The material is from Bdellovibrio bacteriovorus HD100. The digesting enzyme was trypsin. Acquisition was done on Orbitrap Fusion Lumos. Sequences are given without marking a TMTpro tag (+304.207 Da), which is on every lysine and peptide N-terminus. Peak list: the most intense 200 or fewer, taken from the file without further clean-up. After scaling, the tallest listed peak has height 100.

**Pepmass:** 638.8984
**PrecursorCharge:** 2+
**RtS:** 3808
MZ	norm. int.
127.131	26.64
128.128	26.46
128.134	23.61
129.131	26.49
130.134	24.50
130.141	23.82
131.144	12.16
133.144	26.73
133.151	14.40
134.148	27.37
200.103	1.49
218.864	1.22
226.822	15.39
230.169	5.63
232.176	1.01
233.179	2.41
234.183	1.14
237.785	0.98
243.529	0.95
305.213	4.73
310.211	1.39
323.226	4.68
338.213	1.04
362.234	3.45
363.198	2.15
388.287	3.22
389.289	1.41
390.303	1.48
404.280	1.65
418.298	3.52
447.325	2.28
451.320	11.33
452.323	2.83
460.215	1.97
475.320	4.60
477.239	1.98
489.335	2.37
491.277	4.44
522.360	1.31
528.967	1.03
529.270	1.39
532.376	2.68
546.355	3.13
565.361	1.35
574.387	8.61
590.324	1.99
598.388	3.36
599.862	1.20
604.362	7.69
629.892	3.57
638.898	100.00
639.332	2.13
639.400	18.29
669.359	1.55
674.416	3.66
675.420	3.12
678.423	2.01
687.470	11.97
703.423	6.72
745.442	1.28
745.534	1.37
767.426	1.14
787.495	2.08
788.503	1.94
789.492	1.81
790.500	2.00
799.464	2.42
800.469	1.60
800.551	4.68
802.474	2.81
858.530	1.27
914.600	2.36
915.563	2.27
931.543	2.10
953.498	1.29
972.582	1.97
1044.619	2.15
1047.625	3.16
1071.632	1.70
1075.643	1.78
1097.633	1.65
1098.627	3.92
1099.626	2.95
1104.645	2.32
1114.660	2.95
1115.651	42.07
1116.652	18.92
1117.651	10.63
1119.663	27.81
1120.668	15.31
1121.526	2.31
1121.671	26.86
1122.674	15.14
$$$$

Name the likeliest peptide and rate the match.
GIVLINTSR - 0.99

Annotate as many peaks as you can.
reporter ion 127.131, reporter ion 128.128, reporter ion 128.134, reporter ion 129.131, reporter ion 130.134, reporter ion 130.141, reporter ion 131.144, reporter ion 133.144, reporter ion 133.151, reporter ion 134.148, whole tag 305.213, b1+ 362.234, y3+ 363.198, a2+ 447.325, y4-NH3+ 460.215, b2+ 475.320, y4+ 477.239, b3+ 574.387, y5+ 590.324, prec-H2O++ 629.892, prec++ 638.898, prec++ M+1 639.400, b4+ 687.470, b5+ 800.551, y7+ 802.474, b6+ 914.600, y8+ 915.563

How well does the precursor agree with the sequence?
The calculated value is m/z 638.8990, and the resulting error is -1.0 ppm.

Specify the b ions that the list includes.
b1, b2, b3, b4, b5 and b6.